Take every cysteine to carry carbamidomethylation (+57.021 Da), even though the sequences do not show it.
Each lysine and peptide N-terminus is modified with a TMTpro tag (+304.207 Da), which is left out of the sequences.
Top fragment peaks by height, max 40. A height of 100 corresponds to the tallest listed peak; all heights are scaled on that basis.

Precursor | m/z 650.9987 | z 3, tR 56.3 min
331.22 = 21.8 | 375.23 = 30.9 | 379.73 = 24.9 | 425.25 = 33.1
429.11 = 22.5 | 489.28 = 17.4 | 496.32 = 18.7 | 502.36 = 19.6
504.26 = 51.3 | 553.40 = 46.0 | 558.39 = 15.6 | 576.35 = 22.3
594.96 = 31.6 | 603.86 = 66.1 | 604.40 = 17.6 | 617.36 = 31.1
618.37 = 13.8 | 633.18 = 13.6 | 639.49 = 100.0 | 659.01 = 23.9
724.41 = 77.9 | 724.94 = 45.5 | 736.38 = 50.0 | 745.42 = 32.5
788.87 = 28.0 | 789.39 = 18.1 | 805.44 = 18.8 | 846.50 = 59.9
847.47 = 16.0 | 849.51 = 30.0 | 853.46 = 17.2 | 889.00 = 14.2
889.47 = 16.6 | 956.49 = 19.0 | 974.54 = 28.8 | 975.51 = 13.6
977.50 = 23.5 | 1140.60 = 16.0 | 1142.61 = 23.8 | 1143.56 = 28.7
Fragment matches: b8++ at 603.86; y7 at 846.50; y4 at 504.26; b4 at 736.38; b7++ at 553.40; b5++ at 425.25; y6 at 745.42; b8-H2O++ at 594.96; y5 at 617.36; y3 at 375.23; b5 at 849.51; y8 at 974.54; b11++ at 788.87; b9-H2O++ at 659.01; b6 at 977.50; b3 at 576.35; y8-H2O at 956.49; b6++ at 489.28; b12++ at 853.46; y7 13C at 847.47; b3-H2O at 558.39; b13++ at 889.00; y5 13C at 618.37; y8 13C at 975.51
Call: EAACLQQTQIEEAR
Chance of being right: 99%
PTMs: only the fixed ones | Formula: C74[13C]7H136N22[15N]2O29S | Calculated mass: 1949.9801 Da | Error: -3.0 ppm | Bonds covered: 11 of 13 | Measured neutral mass: 1949.974 Da | Residues the ladder does not order: E1-A3

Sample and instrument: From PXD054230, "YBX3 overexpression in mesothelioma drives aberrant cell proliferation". This one is from Homo sapiens. Experimental condition: material: cultured cells; extract: OOPS interface (RNA-bound proteins); mixed conditions: mesothelioma patient-derived cell lines 7T, 8T, 13T and healthy primary control cells. For digestion, trypsin was used. Spectra were acquired by CID fragmentation; the instrument was Orbitrap Fusion Lumos. MS2 resolution: low (0.5 m/z tolerance).